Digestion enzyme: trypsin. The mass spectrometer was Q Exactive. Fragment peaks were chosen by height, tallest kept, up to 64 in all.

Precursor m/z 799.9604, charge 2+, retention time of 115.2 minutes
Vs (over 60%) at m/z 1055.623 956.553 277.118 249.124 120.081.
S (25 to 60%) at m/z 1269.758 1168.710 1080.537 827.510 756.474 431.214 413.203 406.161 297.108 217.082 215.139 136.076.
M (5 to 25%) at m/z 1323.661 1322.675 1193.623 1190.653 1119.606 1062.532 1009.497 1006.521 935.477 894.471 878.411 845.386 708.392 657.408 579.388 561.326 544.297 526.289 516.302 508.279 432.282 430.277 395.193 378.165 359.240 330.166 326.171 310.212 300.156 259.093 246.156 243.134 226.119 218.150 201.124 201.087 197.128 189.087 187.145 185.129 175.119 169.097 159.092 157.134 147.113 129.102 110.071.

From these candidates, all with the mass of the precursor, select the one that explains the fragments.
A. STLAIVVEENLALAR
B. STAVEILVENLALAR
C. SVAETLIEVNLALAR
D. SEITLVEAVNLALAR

Select D (SEITLVEAVNLALAR). The b and y ion matches total 6 for A, 6 for B, 6 for C and 15 for D.

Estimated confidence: 0.99
Peak assignments: 157.134 internal-LA-CO; 175.119 y1; 185.129 internal-LA; 187.145 internal-IT-CO; 189.087 a2; 197.128 internal-IT-H2O; 201.087 internal-EA; 215.139 internal-IT; 217.082 b2; 243.134 internal-EI; 246.156 y2; 300.156 internal-VEA; 330.166 b3; 359.240 y3; 413.203 b4-H2O; 430.277 y4; 431.214 b4; 516.302 a5; 526.289 b5-H2O; 544.297 b5; 657.408 y6; 756.474 y7; 827.510 y8; 956.553 y9; 1055.623 y10; 1168.710 y11; 1269.758 y12